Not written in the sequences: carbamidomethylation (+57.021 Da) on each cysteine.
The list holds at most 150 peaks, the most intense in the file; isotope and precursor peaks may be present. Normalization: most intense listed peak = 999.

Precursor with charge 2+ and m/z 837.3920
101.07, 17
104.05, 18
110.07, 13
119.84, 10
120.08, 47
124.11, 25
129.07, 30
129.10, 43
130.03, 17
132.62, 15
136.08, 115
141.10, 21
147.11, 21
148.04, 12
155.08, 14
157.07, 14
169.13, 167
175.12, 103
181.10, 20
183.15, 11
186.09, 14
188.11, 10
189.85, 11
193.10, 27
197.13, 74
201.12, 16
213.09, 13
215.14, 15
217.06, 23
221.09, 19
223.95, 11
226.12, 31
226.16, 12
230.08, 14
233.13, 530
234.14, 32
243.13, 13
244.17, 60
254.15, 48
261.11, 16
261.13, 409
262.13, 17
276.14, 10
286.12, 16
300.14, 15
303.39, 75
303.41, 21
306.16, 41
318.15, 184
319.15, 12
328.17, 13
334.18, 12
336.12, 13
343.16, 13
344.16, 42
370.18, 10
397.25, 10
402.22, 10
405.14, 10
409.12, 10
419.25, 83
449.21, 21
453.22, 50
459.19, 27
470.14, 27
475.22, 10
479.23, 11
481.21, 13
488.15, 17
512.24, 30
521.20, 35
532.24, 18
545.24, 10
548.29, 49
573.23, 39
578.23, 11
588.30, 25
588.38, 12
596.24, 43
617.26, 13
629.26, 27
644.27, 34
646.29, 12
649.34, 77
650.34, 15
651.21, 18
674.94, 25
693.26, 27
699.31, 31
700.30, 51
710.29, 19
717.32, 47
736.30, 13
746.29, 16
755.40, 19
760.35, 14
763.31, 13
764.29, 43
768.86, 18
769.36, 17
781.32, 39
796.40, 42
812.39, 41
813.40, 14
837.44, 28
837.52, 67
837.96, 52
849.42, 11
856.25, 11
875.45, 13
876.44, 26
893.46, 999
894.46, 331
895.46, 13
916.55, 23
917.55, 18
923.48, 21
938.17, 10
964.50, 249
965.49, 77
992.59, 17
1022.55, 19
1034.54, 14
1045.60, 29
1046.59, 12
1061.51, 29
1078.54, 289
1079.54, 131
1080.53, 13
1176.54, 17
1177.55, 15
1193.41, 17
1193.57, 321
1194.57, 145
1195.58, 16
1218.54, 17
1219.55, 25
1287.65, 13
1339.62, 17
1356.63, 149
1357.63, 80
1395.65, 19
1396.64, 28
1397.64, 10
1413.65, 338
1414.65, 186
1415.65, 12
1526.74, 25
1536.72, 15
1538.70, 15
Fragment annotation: 175.12 [y_1], 306.16 [y_2], 419.25 [y_3], 548.29 [y_4], 649.34 [y_5], 796.40 [y_6], 893.46 [y_7], 964.50 [y_8], 1078.54 [y_9], 1193.57 [y_10], 1356.63 [y_11], 1413.65 [y_12], 1526.74 [y_13], 261.13 [b_2], 318.15 [b_3], 481.21 [b_4], 596.24 [b_5], 710.29 [b_6], 781.32 [b_7], 402.22 [y_3-NH3], 875.45 [y_7-H2O], 876.44 [y_7-NH3], 1061.51 [y_9-NH3], 1176.54 [y_10-NH3], 1339.62 [y_11-NH3], 1395.65 [y_12-H2O], 1396.64 [y_12-NH3], 197.13 [b_2-CH4SO], 254.15 [b_3-CH4SO], 300.14 [b_3-H2O], 532.24 [b_5-CH4SO], 578.23 [b_5-H2O], 646.29 [b_6-CH4SO], 693.26 [b_6-NH3], 717.32 [b_7-CH4SO], 763.31 [b_7-H2O], 764.29 [b_7-NH3], 233.13 [a_2], 453.22 [a_4], 186.09 [internal-NA], 193.10 [internal-GY-CO], 215.14 [internal-EL-CO], 221.09 [internal-GY], 230.08 [internal-DN], 243.13 [internal-EL], 334.18 [internal-LGY], 336.12 [internal-GYD], 449.21 [internal-LGYD], 475.22 [internal-PFTE], 588.30 [internal-PFTEL], 104.05 [imm(M)], 120.08 [imm(F)], 136.08 [imm(Y)], 234.14 [a_2+i], 262.13 [b_2+i], 319.15 [b_3+i], 650.34 [y_5+i], 894.46 [y_7+i], 895.46 [y_7+2i], 965.49 [y_8+i], 1079.54 [y_9+i], 1177.55 [y_10-NH3+i], 1194.57 [y_10+i], 1195.58 [y_10+2i], 1357.63 [y_11+i], 1397.64 [y_12-NH3+i], 1414.65 [y_12+i], 1415.65 [y_12+2i]
Peptide matches:
#1 M[Oxidation]LGYDNAPFTELMR, high
Monoisotopic mass: 1672.7589 Da | Precursor mass error: +6.3 ppm | Cleavages seen: 13 of 13 | Order not shown by the fragments: none

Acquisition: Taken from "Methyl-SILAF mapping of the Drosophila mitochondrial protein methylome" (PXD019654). Species: Drosophila melanogaster. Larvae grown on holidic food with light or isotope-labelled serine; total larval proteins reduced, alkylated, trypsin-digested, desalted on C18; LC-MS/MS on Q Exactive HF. Protease: trypsin. Precursors were fragmented using HCD.